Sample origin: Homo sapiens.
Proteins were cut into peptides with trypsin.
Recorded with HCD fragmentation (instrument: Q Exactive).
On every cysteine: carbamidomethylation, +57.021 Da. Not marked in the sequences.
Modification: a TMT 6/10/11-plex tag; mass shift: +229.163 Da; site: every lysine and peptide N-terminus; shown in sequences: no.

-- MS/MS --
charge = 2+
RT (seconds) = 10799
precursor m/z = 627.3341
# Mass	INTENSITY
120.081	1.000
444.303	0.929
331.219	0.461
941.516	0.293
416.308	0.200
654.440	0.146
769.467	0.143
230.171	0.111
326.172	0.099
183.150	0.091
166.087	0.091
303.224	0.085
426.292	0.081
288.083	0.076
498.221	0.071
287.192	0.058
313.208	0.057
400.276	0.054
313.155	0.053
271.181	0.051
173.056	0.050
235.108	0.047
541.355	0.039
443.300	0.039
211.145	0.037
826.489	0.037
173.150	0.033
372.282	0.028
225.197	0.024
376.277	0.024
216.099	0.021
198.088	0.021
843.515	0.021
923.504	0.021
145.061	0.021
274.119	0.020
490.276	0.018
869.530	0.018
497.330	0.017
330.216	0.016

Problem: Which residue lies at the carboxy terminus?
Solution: Phenylalanine, written F.

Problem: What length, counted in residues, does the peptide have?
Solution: 9 residues long.

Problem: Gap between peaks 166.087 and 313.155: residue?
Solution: The match is phenylalanine (F): gap 147.068, residue mass 147.068.

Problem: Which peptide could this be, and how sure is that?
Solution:
  TIPIDGDFF | secure, 99%

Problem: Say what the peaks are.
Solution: F immonium at 120.081 | DG-CO internal at 145.061 | y1 at 166.087 | DG internal at 173.056 | IP-CO internal at 183.150 | IP internal at 211.145 | cleaved tag at 230.171 | DGD internal at 288.083 | a1 at 303.224 | y2 at 313.155 | PID internal at 326.172 | b1 at 331.219 | a2 at 416.308 | b2-H2O at 426.292 | b2 at 444.303 | PIDGD internal at 498.221 | b3 at 541.355 | b4 at 654.440 | b5 at 769.467 | b6 at 826.489 | b7-H2O at 923.504 | b7 at 941.516

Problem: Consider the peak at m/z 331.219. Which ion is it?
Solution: m/z 331.219 is due to b1, that is, the first residue (T), charge 1+.

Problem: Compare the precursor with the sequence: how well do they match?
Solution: Computed m/z 627.3344, giving -0.5 ppm error.

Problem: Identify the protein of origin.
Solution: Aldehyde dehydrogenase, mitochondrial (ALDH2, P05091), residues 160 to 168.